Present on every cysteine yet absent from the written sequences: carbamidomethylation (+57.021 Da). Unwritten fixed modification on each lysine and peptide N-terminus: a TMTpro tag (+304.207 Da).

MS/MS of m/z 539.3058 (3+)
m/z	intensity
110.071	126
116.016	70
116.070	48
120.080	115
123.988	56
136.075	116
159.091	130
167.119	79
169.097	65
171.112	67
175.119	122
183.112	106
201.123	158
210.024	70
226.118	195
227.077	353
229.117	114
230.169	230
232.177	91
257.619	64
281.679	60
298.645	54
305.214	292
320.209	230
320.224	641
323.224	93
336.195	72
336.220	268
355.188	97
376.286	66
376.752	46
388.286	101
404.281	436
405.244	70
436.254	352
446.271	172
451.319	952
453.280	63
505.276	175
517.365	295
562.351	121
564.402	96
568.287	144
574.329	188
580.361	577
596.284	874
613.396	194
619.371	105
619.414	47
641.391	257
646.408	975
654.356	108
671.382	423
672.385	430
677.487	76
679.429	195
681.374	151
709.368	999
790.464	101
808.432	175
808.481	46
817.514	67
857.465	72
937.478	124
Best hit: MCLVEVEK, probability 99%
Modified residues: only the fixed ones | Molecular formula: C58[13C]14H124N12[15N]4O20S2 | Calculated monoisotopic mass: 1614.8970 Da | Explained intensity: 38% | Cleavages seen: 7 of 7 | Neutral mass: 1614.896 Da
What each peak is: y(2)-H2O 2+ 281.679; cleaved tag 305.214; b(1) 436.254; y(1) 451.319; y(2)-H2O 562.351; a(2) 568.287; y(2) 580.361; b(2) 596.284; y(3) 679.429; a(3) 681.374; b(3) 709.368; y(4)-H2O 790.464; b(4) 808.432; b(5) 937.478

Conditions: Cleaved with trypsin. Source instrument: Orbitrap Exploris 480. Processing: isotope clusters collapsed and converted to charge 1; other peaks left as measured.